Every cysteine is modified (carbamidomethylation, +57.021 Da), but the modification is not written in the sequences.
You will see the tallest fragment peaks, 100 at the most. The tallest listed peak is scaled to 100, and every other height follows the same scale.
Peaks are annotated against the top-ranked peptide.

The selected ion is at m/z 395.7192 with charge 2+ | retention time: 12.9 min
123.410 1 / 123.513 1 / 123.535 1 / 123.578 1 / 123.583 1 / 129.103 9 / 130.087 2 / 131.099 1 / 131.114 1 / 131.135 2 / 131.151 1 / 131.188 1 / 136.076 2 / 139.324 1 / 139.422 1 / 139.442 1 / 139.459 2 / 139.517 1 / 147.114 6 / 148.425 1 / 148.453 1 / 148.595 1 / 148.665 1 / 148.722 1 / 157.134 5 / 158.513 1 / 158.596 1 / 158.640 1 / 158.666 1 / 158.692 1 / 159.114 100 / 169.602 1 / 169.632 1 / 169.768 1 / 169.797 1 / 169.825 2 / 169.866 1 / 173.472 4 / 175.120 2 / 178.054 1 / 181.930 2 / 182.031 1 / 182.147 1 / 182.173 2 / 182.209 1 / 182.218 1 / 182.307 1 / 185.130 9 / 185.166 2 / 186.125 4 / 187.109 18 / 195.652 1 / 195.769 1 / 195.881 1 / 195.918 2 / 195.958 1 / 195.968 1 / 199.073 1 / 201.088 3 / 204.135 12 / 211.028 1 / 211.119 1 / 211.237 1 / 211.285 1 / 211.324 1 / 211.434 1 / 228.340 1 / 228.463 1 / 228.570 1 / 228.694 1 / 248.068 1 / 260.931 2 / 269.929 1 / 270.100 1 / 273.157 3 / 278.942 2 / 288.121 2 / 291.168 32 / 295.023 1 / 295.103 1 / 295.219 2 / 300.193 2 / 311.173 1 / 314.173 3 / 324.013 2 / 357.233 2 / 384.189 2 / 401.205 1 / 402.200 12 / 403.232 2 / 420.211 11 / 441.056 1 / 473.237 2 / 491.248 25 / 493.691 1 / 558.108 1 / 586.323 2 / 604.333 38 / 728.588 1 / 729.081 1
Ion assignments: 147.114 y1 | 204.135 y2 | 291.168 y3 | 420.211 y4 | 491.248 y5 | 604.333 y6 | 187.109 b2 | 300.193 b3 | 129.103 y1-H2O | 130.087 y1-NH3 | 186.125 y2-H2O | 273.157 y3-H2O | 402.200 y4-H2O | 473.237 y5-H2O | 586.323 y6-H2O | 159.114 a2 | 157.134 int. LA-CO | 185.130 int. LA | 201.088 int. AE | 288.121 int. AES | 314.173 int. LAE | 401.205 int. LAES
Matches:
* SVLAESGK 99%
PTMs: none | Elemental formula: C33H59N9O13 | Mass error: +0.8 ppm | Matched intensity: 73% | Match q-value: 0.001 | Source protein: Putative acyl carrier protein (acpP, Q1Q2X6) | Location: 79-86 | Taxon: Kuenenia stuttgartiensis

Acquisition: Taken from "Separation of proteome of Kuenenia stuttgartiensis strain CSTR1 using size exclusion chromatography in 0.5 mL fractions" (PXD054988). Sample source (organism): Candidatus Kuenenia stuttgartensis. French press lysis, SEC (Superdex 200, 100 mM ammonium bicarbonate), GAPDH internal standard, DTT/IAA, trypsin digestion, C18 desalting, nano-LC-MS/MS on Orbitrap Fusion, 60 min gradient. Sample conditions: run type: fraction series; strain: CSTR1; material: cell extract; extract: size exclusion fraction F17 (0.5 mL); fraction: F17. The proteins underwent trypsin digestion. Fragmentation was carried out by HCD, with Orbitrap Fusion as the instrument.